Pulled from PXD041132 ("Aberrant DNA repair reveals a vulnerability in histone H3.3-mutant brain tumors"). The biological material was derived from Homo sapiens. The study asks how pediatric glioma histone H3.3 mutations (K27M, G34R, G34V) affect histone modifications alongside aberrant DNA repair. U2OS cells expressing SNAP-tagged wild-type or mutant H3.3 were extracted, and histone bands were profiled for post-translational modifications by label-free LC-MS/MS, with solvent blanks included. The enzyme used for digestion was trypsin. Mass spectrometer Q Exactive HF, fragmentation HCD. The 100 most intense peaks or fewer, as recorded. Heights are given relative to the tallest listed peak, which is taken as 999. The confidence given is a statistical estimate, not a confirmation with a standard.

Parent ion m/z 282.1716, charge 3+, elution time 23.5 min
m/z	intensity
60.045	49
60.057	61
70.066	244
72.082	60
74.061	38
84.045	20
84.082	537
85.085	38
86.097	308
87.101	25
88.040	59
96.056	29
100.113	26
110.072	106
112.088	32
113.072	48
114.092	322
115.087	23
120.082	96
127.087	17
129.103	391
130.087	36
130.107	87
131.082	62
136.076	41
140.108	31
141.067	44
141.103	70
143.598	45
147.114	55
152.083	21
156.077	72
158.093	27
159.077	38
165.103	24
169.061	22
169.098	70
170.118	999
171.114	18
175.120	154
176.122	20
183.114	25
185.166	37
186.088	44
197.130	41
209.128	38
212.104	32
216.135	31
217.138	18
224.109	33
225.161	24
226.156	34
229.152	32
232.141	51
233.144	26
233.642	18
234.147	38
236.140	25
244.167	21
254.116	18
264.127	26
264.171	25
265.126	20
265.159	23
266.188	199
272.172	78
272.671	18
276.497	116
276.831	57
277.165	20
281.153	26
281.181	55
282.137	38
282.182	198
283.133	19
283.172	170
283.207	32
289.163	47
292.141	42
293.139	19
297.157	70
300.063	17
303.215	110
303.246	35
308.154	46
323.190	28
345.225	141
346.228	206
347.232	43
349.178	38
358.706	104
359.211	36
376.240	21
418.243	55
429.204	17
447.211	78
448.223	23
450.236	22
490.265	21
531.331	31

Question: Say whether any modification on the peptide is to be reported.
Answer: No.

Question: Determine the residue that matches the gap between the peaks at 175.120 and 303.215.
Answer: The spacing of 128.095 matches lysine (K), whose residue mass is 128.095.

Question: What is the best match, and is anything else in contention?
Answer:
1. KANLDKR, 0.98

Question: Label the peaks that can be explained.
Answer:
immonium K-NH3 84.082
immonium K-NH3 M+1 85.085
immonium L/I 86.097
immonium L/I M+1 87.101
immonium D 88.040
immonium R-NH3 112.088
y2-NH3^2 143.598
y1-NH3 158.093
y1 175.120
y1 M+1 176.122
b2-NH3 183.114
parent-NH3^3 276.497
parent-NH3^3 M+1 276.831
parent-NH3^3 M+2 277.165
b3-NH3 297.157
y2 303.215
y5^2 323.190
y6^2 358.706
y6^2 M+1 359.211
y3 418.243
y4 531.331

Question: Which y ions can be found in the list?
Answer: y1, y2, y3, y4, y5 and y6.

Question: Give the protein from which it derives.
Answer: eIF5-mimic protein 1 (BZW2, Q9Y6E2), residues 209 to 215.

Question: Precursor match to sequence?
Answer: Compared with the calculated m/z (282.1715), the error amounts to +0.4 ppm.

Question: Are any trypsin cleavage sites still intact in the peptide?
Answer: The number of missed sites is 2: after K1 and K6.